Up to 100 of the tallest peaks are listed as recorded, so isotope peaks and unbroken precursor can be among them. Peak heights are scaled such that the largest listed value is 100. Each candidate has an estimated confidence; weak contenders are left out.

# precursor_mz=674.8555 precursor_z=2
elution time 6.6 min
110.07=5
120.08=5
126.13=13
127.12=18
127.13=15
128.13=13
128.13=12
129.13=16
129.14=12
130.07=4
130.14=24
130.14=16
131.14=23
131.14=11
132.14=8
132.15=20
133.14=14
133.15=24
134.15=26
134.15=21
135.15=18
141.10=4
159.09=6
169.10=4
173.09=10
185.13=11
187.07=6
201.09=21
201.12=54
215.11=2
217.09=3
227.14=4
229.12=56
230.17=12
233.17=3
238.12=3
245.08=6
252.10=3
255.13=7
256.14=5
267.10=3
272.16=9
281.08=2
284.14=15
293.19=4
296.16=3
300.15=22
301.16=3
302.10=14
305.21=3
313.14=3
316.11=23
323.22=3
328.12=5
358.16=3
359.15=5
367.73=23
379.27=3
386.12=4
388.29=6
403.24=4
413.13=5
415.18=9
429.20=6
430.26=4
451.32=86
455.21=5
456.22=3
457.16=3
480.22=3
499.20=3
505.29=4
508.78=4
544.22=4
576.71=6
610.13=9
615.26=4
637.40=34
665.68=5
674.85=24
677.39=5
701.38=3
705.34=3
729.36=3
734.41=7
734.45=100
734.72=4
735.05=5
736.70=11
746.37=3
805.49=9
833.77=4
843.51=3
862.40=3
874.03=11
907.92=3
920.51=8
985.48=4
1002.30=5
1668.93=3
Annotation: 451.32 (y1 +K[+304.2071]), 637.40 (y2 +W), 734.45 (y3 +P), 805.49 (y4 +A), 403.24 (y4++), 920.51 (y5 +D), 229.12 (b2 +DL), 300.15 (b3 +A), 429.20 (b4 +E), 544.22 (b5 +D), 615.26 (b6 +A), 201.12 (a2), 272.16 (a3), 674.85 (precursor++), 141.10 (int(AP-CO)), 169.10 (int(AP)), 173.09 (int(AE-CO)), 185.13 (int(LA)), 187.07 (int(DA)), 201.09 (int(AE)), 245.08 (int(ED)), 256.14 (int(PW-CO)), 284.14 (int(PW)), 316.11 (int(AED)), 159.09 (immonium W), 305.21 (intact tag), 126.13 (tag reporter), 127.12 (tag reporter), 127.13 (tag reporter), 128.13 (tag reporter), 128.13 (tag reporter), 129.13 (tag reporter), 129.14 (tag reporter), 130.14 (tag reporter), 130.14 (tag reporter), 131.14 (tag reporter), 131.14 (tag reporter), 132.14 (tag reporter), 132.15 (tag reporter), 133.14 (tag reporter), 133.15 (tag reporter), 134.15 (tag reporter), 134.15 (tag reporter), 135.15 (tag reporter), 301.16 (b3 iso1)
Potential peptides:
1. DLAEDAPWK[+304.2071]	0.99
Theoretical neutral mass: 1347.6995 Da | Mass error: -2.3 ppm | Explained intensity: 75% | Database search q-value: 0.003 | Residues the ladder does not order: D1-L2

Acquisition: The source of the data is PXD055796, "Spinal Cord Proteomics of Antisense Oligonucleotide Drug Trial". The biological material was derived from Homo sapiens. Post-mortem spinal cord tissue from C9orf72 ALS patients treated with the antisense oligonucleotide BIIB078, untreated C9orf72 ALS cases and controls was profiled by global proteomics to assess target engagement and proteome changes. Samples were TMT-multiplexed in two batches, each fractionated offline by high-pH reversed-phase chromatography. The sample: run type: fraction series; material: spinal cord tissue; extract: high-pH reversed-phase peptide fraction; fraction: 43. The enzyme used for digestion was trypsin. Fragment spectra were generated by HCD and measured on Orbitrap Astral.